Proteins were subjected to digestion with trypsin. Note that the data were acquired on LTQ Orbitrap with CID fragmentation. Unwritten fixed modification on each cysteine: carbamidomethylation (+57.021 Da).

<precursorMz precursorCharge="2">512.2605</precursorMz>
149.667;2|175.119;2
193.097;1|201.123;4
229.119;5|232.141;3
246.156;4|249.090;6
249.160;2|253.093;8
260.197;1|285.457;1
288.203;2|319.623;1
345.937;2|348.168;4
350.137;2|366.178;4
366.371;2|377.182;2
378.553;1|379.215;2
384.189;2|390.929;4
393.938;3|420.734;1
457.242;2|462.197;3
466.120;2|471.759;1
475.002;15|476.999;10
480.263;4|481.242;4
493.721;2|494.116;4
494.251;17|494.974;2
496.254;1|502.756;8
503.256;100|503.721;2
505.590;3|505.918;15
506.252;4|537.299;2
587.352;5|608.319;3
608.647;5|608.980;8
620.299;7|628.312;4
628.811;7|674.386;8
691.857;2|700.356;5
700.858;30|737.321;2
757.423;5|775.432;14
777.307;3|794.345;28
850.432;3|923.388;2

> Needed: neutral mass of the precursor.
The expression (m/z − 1.00728) × 2 evaluates to 1022.506 Da.

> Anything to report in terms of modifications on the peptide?
Yes. Mods: oxidation on M1.

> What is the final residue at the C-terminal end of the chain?
That is arginine (R).

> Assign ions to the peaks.
175.119: y1, 288.203: y2, 587.352: y5, 674.386: y6, 775.432: y7, 249.090: b2, 350.137: b3, 757.423: y7-H2O, 379.215: y7-H2O++, 480.263: parent-CH4SO++, 503.256: parent-H2O++

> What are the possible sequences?
M[+15.9949]TTSGEIIR
How sure: firm

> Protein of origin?
ribonucleoside-diphosphate reductase (nrdF, A0A6J9VCD0), residues 181 to 189; number of other genes with the same peptide: 4.

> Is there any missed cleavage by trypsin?
Count: 0.